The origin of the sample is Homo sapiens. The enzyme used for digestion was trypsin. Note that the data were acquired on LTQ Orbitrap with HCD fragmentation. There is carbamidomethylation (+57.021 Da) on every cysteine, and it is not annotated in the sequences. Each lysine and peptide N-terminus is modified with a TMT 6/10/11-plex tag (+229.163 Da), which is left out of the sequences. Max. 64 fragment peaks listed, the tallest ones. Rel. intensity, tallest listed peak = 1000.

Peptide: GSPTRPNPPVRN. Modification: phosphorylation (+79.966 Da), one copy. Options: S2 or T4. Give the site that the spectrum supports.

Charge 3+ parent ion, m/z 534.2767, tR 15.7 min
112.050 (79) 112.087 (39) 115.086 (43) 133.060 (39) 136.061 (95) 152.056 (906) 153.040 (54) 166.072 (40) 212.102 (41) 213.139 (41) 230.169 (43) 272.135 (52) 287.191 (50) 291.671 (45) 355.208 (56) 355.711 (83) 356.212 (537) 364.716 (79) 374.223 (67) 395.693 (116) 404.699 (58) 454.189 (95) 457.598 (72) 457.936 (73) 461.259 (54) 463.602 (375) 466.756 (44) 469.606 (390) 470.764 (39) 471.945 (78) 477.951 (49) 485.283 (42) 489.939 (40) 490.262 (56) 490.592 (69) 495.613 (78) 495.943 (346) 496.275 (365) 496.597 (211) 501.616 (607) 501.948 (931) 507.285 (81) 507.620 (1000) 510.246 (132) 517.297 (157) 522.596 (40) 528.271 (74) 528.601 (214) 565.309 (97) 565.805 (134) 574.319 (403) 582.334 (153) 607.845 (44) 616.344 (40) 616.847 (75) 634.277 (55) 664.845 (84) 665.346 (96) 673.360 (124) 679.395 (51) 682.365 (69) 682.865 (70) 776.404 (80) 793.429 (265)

The modification resides on S2; written in full, GS(ph)PTRPNPPVRN. The assignment to S2 agrees with b2 at 454.189 and y10^2 at 574.319, while the assignment to T4 does not.

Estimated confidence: 99%
Ions assigned:
m/z 112.09: imm R-NH3
m/z 133.06: y1
m/z 230.17: cleaved tag
m/z 272.14: y2-NH3
m/z 287.19: b1
m/z 291.67: y5^2
m/z 355.21: int PTR
m/z 355.71: b5-H3PO4^2
m/z 356.21: b2-H3PO4
m/z 395.69: b5-H2O^2
m/z 404.70: b5^2
m/z 454.19: b2
m/z 461.26: b7-H3PO4^2
m/z 466.76: y8-NH3^2
m/z 485.28: y4
m/z 501.62: precursor-H3PO4^3
m/z 501.95: precursor-H3PO4^3+i
m/z 510.25: b7^2
m/z 528.27: precursor-H2O^3
m/z 528.60: precursor-NH3^3
m/z 565.31: y5-NH3
m/z 565.81: y10-NH3^2
m/z 574.32: y10^2
m/z 582.33: y5
m/z 607.85: b10-H3PO4^2
m/z 634.28: b4-H2O
m/z 776.40: y7-NH3
m/z 793.43: y7